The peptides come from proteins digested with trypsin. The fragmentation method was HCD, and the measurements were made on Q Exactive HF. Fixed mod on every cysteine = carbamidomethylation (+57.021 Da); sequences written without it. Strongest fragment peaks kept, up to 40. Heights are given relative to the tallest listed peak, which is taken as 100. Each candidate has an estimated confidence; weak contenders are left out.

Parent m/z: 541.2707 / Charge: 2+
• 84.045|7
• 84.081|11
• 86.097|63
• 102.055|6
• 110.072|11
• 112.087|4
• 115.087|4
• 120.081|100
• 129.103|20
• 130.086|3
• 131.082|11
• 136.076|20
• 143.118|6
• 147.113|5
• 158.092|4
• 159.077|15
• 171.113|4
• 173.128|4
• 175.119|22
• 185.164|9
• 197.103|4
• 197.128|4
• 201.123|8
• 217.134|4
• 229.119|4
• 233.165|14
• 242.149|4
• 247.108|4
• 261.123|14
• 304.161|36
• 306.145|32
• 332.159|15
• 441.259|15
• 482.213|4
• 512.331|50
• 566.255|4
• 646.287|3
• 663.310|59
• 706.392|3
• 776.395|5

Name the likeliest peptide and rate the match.
SAFIPFDER - 0.98

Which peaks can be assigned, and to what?
175.119,y1
304.161,y2
566.255,y4
663.310,y5
332.159,y5^2
776.395,y6
159.077,b2
306.145,b3
158.092,y1-NH3
646.287,y5-NH3
131.082,a2
84.045,Imm-E-H2O
86.097,Imm-L/I
102.055,Imm-E
112.087,Imm-R-NH3
120.081,Imm-F

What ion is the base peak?
That's Imm-F at m/z 120.081, in other words the immonium ion of phenylalanine.

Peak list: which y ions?
y1, y2, y4, y5 and y6.

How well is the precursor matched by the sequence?
The theoretical value, m/z 541.2693, yields a relative error of +2.6 ppm.

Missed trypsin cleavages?
None.